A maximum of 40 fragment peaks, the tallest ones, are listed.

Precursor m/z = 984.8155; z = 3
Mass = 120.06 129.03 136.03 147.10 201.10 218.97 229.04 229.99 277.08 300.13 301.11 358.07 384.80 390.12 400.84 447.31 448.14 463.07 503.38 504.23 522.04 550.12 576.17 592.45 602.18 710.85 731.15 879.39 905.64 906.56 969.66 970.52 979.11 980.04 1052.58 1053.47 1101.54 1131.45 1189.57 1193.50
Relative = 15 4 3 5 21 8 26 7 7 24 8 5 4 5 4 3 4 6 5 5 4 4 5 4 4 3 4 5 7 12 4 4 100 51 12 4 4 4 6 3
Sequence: DLAFEDGTFPPQQVVDEWFEVLKDK
Assignment confidence: secure
Elemental formula: C137H198N30O43 | Species: Drosophila melanogaster | Observed mass: 2951.425 Da | Order taken from the database: D1-L2, G7-T8, F9-D16, E17-E20, K23-D24
Fragment assignments: y1+ at 147.10 | y3+ at 390.12 | y4+ at 503.38 | y5+ at 602.18 | y9+ at 1193.50 | y17++ at 1052.58 | y19++ at 1131.45 | b2+ at 229.04 | b3+ at 300.13 | b4+ at 447.31 | b5+ at 576.17 | y1-H2O+ at 129.03 | a2+ at 201.10 | imm(F) at 120.06

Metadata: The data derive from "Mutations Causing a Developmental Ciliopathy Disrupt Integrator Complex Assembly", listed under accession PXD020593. Organisms in this study: Drosophila melanogaster and Homo sapiens. Enzyme: trypsin. Spectra were acquired on Orbitrap Fusion. Fragment tolerance: 0.5 m/z.